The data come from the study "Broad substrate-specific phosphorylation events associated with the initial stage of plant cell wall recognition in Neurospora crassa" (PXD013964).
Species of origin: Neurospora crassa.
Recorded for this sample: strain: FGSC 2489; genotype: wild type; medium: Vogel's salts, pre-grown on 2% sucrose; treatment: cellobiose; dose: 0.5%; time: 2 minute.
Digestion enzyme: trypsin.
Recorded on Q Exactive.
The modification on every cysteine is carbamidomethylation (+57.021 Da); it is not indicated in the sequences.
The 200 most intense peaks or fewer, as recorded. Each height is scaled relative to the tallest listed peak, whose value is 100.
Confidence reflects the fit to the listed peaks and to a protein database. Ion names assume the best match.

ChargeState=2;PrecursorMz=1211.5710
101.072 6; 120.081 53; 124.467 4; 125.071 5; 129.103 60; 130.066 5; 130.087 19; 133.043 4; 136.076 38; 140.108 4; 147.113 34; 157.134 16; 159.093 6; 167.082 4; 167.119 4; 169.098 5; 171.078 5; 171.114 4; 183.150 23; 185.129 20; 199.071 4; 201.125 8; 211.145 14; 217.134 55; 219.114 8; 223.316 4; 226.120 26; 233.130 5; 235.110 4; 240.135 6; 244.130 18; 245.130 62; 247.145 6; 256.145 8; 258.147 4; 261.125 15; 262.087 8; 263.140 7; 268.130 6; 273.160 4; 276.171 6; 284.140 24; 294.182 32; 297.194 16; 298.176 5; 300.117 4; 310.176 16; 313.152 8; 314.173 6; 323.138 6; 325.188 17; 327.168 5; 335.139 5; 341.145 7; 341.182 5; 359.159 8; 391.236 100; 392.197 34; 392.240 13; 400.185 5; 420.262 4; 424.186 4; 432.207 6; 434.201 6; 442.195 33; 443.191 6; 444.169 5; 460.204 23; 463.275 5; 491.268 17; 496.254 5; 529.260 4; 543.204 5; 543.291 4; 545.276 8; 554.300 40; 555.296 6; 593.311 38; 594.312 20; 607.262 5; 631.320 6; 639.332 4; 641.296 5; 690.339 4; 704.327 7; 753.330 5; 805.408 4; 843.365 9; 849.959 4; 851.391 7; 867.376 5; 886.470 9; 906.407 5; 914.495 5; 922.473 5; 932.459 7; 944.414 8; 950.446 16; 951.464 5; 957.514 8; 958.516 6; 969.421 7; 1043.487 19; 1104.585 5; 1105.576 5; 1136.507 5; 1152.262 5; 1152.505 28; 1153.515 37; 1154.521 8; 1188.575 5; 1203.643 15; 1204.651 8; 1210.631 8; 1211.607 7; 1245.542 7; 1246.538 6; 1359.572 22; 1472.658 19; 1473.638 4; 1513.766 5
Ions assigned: 147.113 -> y1 | 294.182 -> y2 | 391.236 -> y3 | 554.300 -> y4 | 843.365 -> y6 | 944.414 -> y7 | 1043.487 -> y8 | 1245.542 -> y10 | 1359.572 -> y11 | 1472.658 -> y12 | 244.130 -> b2 | 359.159 -> b3 | 460.204 -> b4 | 704.327 -> b6 | 851.391 -> b7 | 950.446 -> b8 | 690.339 -> b12++ | 129.103 -> y1-H2O | 130.087 -> y1-NH3 | 276.171 -> y2-H2O | 226.120 -> b2-H2O | 341.145 -> b3-H2O | 442.195 -> b4-H2O | 932.459 -> b8-H2O | 432.207 -> a4 | 922.473 -> a8 | 201.125 -> int VT | 217.134 -> int PF-CO | 233.130 -> int YP-CO | 245.130 -> int PF | 247.145 -> int FV | 261.125 -> int YP | 262.087 -> int TC | 392.197 -> int PFF | 491.268 -> int PFFV | 120.081 -> imm F | 133.043 -> imm C(cam) | 136.076 -> imm Y | 392.240 -> y3 13C | 1246.538 -> y10 13C
Top hit: KDDTPFFVLNSDVTCEYPFK (99%)
Formula: C111H160N24O35S
Precursor error: +3.1 ppm
Matched intensity: 57%
Backbone bonds with an ion: 15 of 19
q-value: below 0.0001
Protein: Mannose-1-phosphate guanyltransferase (mpg-1, Q7RVR8)
Species: Neurospora crassa